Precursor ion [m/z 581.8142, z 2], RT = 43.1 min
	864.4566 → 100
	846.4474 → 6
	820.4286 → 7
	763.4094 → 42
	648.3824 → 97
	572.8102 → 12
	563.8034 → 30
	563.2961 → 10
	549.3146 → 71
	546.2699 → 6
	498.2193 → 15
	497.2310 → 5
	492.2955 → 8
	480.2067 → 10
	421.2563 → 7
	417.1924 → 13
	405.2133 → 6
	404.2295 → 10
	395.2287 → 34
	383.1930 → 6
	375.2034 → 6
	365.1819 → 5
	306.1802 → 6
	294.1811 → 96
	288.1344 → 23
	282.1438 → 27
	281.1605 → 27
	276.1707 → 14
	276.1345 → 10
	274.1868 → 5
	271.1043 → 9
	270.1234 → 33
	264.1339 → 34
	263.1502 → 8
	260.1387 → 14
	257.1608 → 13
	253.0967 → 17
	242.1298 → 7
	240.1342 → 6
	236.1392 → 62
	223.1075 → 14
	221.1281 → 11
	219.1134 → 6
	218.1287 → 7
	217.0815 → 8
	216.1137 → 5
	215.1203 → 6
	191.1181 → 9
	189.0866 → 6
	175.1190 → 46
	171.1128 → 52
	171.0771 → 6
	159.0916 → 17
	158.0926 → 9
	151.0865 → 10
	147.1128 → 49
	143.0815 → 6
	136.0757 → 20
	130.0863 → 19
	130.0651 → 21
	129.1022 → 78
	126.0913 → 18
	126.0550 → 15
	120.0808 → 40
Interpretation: [Acetyl]-QKTDVGAFVR, probability 0.85
Formula: C51H83N15O16; Backbone bonds with an ion: 9 of 9; Protein match: Cytoplasmic filament protein A (cfpA, Q73PF7); Residues whose order the peaks leave open: none
Explained peaks:
* 175.1190 = y1
* 274.1868 = y2
* 421.2563 = y3
* 492.2955 = y4
* 549.3146 = y5
* 648.3824 = y6
* 763.4094 = y7
* 864.4566 = y8
* 171.0771 = b1
* 158.0926 = y1-NH3
* 257.1608 = y2-NH3
* 404.2295 = y3-NH3
* 846.4474 = y8-H2O
* 281.1605 = b2-H2O
* 282.1438 = b2-NH3
* 383.1930 = b3-NH3
* 497.2310 = b4-H2O
* 498.2193 = b4-NH3
* 143.0815 = a1
* 572.8102 = precursor-H2O^2
* 276.1345 = int. GAF
* 375.2034 = int. VGAF
* 120.0808 = imm F

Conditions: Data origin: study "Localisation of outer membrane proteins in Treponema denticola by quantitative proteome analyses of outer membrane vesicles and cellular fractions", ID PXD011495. This sample is of Treponema denticola ATCC 35405 origin. The sample: strain: ATCC 35405. Proteins were proteolysed with trypsin. Analysis was carried out on Q Exactive.